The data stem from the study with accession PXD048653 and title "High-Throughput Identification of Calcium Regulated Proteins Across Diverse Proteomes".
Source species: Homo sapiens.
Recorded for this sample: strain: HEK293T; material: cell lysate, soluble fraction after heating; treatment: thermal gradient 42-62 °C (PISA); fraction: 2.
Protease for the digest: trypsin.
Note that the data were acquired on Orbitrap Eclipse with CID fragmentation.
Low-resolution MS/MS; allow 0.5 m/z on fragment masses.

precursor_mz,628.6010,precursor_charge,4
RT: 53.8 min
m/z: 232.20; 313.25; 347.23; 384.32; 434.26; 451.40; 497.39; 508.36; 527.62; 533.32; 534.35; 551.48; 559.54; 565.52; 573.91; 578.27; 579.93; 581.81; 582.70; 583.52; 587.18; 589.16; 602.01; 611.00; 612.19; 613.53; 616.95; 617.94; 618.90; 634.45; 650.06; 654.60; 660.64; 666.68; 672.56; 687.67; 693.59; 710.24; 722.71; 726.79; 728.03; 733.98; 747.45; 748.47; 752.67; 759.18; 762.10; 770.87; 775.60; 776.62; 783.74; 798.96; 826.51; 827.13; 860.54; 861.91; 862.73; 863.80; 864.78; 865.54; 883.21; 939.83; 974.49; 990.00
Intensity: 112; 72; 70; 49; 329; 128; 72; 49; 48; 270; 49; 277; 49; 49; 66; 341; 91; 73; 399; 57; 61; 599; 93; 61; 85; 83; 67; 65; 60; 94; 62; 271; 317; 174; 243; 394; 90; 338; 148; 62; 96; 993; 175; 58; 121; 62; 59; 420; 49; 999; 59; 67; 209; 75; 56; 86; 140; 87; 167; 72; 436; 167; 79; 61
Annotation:
232.20  y2
347.23  y3
434.26  y4
533.32  y5
634.45  y6
747.45  y7
860.54  y8
672.56  y15(3+)
710.24  y16(3+)
733.98  y17(3+)
776.62  y18(3+)
313.25  b3
384.32  b4
497.39  b5
762.10  b11(2+)
826.51  b12(2+)
551.48  b12(3+)
883.21  b13(2+)
589.16  b13(3+)
939.83  b14(2+)
660.64  b15(3+)
693.59  b16(3+)
722.71  b17(3+)
534.35  y5 iso1
748.47  y7 iso1
Peptide call: ALQALQQEHK(tmtpro)AEIITVSDGR, 99%
Mods: a TMTpro tag on K10
Elemental formula: C102[13C]7H184N30[15N]2O35
Monoisotopic mass: 2510.3777 Da
Share of listed intensity explained: 58%
Backbone bonds with an ion: 12 of 19
Protein's organism: Homo sapiens